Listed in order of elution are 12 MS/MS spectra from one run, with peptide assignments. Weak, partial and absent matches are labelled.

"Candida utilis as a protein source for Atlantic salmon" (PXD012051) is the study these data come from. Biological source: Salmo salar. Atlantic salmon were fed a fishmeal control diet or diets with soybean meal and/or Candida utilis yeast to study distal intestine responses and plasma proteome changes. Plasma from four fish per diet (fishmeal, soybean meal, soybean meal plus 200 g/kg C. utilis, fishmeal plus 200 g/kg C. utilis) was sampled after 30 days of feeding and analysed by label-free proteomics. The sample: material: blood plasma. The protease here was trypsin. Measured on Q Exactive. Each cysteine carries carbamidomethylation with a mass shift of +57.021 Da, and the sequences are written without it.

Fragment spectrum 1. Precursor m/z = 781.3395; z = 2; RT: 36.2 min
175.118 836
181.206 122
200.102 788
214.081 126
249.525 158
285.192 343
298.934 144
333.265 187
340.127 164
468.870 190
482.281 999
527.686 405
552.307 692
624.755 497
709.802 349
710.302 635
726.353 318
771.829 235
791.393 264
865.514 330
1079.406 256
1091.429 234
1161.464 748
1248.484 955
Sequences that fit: unidentified

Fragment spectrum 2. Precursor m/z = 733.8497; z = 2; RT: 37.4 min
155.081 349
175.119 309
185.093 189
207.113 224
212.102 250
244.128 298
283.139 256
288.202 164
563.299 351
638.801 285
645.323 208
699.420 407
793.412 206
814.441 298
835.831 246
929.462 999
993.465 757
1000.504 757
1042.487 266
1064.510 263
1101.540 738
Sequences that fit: not identified

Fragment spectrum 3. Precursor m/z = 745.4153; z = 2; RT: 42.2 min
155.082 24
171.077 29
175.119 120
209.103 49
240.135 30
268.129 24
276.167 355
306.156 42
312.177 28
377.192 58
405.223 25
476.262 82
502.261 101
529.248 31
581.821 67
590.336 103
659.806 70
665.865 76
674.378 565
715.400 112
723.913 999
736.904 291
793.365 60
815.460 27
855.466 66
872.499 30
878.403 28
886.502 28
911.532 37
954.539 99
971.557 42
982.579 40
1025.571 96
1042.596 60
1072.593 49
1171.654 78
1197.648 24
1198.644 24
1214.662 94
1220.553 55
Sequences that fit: no peptide assigned

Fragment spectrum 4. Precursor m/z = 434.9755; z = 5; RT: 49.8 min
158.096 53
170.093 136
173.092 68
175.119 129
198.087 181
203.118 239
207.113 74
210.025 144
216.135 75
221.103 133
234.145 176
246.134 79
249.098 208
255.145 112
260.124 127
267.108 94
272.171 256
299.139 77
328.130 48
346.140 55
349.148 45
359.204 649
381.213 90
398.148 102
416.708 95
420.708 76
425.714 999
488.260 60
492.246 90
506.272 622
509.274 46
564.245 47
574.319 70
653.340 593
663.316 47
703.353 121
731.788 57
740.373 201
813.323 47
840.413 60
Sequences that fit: no reliable match

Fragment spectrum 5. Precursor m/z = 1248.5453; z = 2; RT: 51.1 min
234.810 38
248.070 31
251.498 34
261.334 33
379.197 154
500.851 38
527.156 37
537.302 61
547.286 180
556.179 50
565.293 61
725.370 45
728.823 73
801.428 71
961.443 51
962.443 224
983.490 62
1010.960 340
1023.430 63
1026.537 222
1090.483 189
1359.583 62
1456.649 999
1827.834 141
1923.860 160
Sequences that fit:
  SCNNPPPSSVPPGDECPGLGSNTR - 0.90
Formula: C100H158N32O39S2
Calculated monoisotopic mass: 2495.0805 Da
Error: -1.8 ppm
Ions assigned: 1456.649 = y14, 1010.960 = y20^2, 962.443 = y19^2, 1090.483 = y10, 1923.860 = y19, 379.197 = internal PPPS, 728.823 = y14^2, 801.428 = y8, 1023.430 = b10-NH3, 1359.583 = y13, 565.293 = internal PPPSSV, 961.443 = y9, 556.179 = b5-NH3, 248.070 = b2

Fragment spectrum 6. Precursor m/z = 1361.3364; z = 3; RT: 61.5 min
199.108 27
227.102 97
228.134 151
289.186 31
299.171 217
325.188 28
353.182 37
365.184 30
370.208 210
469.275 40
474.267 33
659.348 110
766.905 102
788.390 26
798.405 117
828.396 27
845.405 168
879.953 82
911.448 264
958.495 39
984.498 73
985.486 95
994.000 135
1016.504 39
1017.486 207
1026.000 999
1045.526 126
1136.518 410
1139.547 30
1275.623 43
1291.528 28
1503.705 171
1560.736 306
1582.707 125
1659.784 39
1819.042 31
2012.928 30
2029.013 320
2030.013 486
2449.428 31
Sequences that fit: unknown

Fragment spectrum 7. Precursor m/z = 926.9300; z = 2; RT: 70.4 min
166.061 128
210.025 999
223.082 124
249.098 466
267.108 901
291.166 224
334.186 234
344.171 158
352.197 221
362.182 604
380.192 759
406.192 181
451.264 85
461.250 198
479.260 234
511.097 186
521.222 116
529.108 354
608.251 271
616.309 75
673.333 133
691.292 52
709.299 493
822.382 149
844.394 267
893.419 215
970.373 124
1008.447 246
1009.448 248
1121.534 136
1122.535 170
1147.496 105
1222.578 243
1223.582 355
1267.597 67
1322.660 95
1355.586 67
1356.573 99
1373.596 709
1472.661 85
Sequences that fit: no reliable match

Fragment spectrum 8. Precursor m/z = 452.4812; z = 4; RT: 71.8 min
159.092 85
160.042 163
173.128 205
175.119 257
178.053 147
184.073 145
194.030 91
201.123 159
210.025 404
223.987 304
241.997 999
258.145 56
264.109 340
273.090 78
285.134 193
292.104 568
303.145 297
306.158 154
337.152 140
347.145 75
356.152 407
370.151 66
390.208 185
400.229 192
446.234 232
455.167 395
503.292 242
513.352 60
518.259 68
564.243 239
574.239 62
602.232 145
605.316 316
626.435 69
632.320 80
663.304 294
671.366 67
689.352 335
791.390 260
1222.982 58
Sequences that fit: no confident match

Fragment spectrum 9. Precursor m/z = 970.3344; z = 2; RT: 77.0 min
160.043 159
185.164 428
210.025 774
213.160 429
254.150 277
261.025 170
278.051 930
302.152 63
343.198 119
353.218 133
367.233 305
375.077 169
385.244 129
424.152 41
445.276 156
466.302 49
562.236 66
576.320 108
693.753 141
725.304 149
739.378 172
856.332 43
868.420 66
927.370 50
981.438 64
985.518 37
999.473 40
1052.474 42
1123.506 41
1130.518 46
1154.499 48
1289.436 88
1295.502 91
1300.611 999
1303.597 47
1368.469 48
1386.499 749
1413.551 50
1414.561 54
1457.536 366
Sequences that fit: unidentified

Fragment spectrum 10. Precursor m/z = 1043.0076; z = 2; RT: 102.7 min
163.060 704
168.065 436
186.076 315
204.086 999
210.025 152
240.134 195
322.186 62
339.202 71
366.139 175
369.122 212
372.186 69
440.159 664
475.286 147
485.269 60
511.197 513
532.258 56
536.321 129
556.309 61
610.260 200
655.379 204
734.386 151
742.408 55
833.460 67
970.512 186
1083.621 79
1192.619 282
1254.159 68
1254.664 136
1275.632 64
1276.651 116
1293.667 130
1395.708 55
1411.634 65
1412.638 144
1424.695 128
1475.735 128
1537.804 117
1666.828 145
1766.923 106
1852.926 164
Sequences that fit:
  (pyro)-QCPAAVAQSEGGLVCVTINK - 0.90
Formula: C87H145N25O30S2
Calculated monoisotopic mass: 2084.0031 Da
Error: -1.2 ppm
Ions assigned: 440.159 = b4, 511.197 = b5, 369.122 = b3, 610.260 = b6, 240.134 = internal PAA, 734.386 = y6, 475.286 = y4, 1475.735 = y14, 1276.651 = y12, 339.202 = internal PAAV, 833.460 = y7

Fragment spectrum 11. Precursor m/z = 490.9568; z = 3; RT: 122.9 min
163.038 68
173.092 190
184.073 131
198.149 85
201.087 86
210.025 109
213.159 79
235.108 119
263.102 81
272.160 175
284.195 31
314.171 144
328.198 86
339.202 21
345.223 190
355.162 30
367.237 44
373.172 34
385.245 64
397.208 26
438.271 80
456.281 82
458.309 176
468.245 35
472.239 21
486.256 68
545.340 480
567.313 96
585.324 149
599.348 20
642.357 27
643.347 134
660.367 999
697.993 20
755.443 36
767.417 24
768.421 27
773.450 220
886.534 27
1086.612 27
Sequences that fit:
  RMTPVLIREVTR - 0.55
  AELRVFRLQNPK - 0.10
Ions assigned (first sequence): 660.367 = y5, 773.450 = y6, 643.347 = y5-NH3, 235.108 = b4-NH3^2, 486.256 = y4-H2O, 755.443 = y6-H2O, 642.357 = y5-H2O, 886.534 = y7

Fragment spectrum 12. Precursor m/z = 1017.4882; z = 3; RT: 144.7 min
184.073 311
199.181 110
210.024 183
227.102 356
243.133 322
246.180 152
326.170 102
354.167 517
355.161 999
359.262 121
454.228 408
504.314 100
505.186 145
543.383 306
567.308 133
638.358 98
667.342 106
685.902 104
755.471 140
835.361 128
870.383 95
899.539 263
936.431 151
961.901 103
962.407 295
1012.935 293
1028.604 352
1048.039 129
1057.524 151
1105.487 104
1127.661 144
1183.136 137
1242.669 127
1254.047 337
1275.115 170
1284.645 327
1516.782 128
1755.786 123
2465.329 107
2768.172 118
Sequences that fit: no peptide assigned